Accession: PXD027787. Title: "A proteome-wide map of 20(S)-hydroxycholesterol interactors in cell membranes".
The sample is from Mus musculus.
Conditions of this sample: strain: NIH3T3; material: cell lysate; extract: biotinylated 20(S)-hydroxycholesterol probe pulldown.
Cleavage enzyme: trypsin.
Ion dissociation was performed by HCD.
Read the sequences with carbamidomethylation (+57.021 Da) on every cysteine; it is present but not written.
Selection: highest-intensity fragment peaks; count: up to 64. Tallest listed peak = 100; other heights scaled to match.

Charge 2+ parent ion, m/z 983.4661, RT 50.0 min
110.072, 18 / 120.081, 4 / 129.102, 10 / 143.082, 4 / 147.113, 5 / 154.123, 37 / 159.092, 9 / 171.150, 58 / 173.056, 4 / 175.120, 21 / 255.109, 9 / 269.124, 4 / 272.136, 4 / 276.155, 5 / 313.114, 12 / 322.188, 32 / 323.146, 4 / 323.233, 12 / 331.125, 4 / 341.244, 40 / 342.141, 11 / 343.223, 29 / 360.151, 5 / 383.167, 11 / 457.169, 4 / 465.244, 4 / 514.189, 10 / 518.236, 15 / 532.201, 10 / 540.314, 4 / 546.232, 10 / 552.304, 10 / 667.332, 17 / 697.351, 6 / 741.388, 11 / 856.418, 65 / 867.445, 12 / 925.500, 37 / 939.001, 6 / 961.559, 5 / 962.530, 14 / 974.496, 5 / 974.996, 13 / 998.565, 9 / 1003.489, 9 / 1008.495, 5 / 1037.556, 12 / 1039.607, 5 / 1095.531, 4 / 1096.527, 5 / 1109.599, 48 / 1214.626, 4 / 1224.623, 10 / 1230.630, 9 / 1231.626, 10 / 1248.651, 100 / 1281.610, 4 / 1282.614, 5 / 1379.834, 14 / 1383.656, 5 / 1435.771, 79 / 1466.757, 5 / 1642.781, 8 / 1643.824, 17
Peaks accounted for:
129.102	y1-H2O
147.113	y1
159.092	W immonium
173.056	b1
269.124	int PNG
276.155	y2
313.114	b3-H2O
331.125	b3
457.169	b5-H2O
514.189	b6-H2O
532.201	b6
552.304	y4
667.332	y5
867.445	y7
962.530	y8-H2O
1037.556	y9
1230.630	y11-H2O
1231.626	y11-NH3
1248.651	y11
Peptide matches:
1. [+43.0058]-ETGSGGWPNGLTVDYLEK | 0.90
Elemental formula: C86H128N22O31 | Mass error: +3.1 ppm | Bond coverage: 10 of 17 | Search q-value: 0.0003 | From protein: Prolow-density lipoprotein receptor-related protein 1 (Lrp1, Q91ZX7) | Species: Mus musculus | Order not shown by the fragments: T2-G3, S4-G6, P8-N9, G10-L11, T12-V13, Y15-L16